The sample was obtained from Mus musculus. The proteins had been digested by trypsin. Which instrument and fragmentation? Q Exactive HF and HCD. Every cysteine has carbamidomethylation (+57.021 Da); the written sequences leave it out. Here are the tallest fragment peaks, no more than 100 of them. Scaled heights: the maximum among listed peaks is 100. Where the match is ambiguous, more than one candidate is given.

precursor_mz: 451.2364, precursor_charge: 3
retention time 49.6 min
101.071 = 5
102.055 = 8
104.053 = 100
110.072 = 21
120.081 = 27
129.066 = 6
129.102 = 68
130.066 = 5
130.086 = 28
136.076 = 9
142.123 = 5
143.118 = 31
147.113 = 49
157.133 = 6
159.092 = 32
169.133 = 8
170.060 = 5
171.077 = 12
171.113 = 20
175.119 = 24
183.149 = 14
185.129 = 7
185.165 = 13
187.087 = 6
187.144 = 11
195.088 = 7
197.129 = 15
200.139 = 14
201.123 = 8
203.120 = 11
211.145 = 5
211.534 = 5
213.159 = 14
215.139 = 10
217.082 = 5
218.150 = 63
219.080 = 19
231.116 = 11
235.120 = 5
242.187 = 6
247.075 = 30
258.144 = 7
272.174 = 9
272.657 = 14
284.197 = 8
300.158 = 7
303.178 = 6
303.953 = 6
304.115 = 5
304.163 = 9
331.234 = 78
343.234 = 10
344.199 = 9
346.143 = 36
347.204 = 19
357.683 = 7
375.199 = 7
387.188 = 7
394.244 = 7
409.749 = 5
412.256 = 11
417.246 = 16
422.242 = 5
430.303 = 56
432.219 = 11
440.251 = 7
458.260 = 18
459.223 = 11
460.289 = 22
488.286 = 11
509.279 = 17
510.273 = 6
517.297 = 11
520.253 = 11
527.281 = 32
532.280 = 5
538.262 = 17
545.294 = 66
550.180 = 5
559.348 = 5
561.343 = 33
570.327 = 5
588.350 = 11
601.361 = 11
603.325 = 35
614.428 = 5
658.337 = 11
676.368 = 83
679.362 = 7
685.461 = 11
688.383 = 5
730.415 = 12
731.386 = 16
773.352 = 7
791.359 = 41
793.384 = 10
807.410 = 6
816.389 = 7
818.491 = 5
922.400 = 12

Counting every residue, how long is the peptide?
Length: 12 residues.

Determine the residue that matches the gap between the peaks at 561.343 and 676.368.
For a gap of 115.025, the match is aspartate (D), with residue mass 115.027.

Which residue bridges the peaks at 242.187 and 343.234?
The peaks are 101.047 apart, matching threonine (T) with residue mass 101.048.

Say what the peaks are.
y1 at 147.11, y2 at 218.15, y3 at 331.23, y4 at 430.30, y5 at 561.34, y6 at 676.37, y7 at 807.41, b2 at 242.19, b3 at 343.23, b4 at 458.26, b5 at 545.29, b7 at 791.36, b8 at 922.40, y1-H2O at 129.10, y1-NH3 at 130.09, y2-H2O at 200.14, y2-NH3 at 201.12, b4-H2O at 440.25, b5-H2O at 527.28, b7-H2O at 773.35, a5 at 517.30, int LA-CO at 157.13, int LA at 185.13, int VL-CO at 185.17, int LT-CO at 187.14, int LT-H2O at 197.13, int MV-CO at 203.12, int VL at 213.16, int LT at 215.14, int TD at 217.08, int SM at 219.08, int MV at 231.12, int MD at 247.08, int VLA at 284.20, int TDS at 304.12, int MVL at 344.20, int DMV at 346.14, imm. M at 104.05

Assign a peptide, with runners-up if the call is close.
{"KLTDSMDMVLAK": "confident, 99%"}

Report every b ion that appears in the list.
b2, b3, b4, b5, b7 and b8.

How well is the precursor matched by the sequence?
Theoretical m/z = 451.2368, thus error = -1.0 ppm.